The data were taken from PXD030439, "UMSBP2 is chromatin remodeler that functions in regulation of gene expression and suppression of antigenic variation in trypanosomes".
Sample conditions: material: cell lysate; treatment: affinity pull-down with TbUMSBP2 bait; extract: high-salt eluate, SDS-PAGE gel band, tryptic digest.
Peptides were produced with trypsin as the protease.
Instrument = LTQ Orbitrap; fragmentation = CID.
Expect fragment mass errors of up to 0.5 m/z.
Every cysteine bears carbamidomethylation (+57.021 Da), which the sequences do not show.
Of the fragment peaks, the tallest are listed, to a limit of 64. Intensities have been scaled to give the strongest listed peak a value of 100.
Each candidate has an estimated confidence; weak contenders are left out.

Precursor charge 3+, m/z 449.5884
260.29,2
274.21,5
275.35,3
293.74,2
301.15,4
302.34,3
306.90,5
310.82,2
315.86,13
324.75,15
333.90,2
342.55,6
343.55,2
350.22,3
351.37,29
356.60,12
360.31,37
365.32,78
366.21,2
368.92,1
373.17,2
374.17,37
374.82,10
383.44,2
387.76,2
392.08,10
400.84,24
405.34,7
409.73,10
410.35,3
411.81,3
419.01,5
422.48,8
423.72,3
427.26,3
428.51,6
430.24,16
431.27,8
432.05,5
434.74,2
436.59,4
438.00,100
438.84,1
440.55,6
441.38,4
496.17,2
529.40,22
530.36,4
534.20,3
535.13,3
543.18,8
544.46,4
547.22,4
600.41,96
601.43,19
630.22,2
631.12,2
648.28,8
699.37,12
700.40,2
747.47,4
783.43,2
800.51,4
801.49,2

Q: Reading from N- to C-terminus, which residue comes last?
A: Lysine (K)

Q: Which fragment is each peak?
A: 324.75 (b5++); 350.22 (y7++); 365.32 (b6-H2O++); 374.17 (b6++); 400.84 (y8++ or b7-H2O++); 409.73 (b7++); 430.24 (y4+); 529.40 (y5+); 530.36 (y5+ 13C); 543.18 (y10++); 544.46 (b10++); 547.22 (b4+); 600.41 (y6+); 601.43 (y6+ 13C); 630.22 (b5-H2O+); 648.28 (b5+); 699.37 (y7+); 700.40 (y7+ 13C); 747.47 (b6+); 800.51 (y8+); 801.49 (y8+ 13C)

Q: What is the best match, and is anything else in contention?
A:
  DM[+15.9949]RQTVAVGIIK | confident